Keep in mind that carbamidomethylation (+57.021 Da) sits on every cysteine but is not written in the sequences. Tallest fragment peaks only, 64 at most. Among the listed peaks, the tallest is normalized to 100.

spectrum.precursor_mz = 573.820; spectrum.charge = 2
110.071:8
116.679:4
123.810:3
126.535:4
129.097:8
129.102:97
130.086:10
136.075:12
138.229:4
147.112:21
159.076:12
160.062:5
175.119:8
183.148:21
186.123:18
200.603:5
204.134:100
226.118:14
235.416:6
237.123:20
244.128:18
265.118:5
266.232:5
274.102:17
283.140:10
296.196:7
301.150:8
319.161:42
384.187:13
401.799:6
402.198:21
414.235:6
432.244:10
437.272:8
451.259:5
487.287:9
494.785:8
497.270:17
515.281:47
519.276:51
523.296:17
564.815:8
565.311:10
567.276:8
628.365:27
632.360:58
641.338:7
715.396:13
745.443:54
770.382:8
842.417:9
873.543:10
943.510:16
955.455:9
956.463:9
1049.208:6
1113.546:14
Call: TGDKIISIDGK
Certainty: high
Mods: none
Monoisotopic mass: 1145.6292 Da
Explained intensity: 76%
Backbone bonds with an ion: 10 of 10
Protein match: Zinc metalloprotease (Fjoh_1159, A5FKS9)
Protein positions: 156-166
Organism: Flavobacterium johnsoniae
Neutral mass: 1145.625 Da
Assigned peaks: y2 = 204.134; y1-H2O = 129.102; y6 = 632.360; y7 = 745.443; y5 = 519.276; b5 = 515.281; y3 = 319.161; b6 = 628.365; b4 = 402.198; y1 = 147.112; y2-H2O = 186.123; internal DK = 244.128; y10²⁺ = 523.296; b5-H2O = 497.270; b3 = 274.102; b9 = 943.510; b4-H2O = 384.187; b7 = 715.396; b2 = 159.076; y4 = 432.244; y8 = 873.543; precursor-NH3²⁺ = 565.311; y1-NH3 = 130.086; a5 = 487.287; precursor-H2O²⁺ = 564.815; y9²⁺ = 494.785; y3-H2O = 301.150; y8²⁺ = 437.272; y4-H2O = 414.235

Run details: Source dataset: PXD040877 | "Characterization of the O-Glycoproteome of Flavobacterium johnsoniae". Species of origin: Flavobacterium johnsoniae UW101. The sample: strain: UW101; extract: SDS-PAGE gel bands, trypsin digest. Digestion enzyme: trypsin. Instrument for these spectra: Orbitrap Fusion Lumos.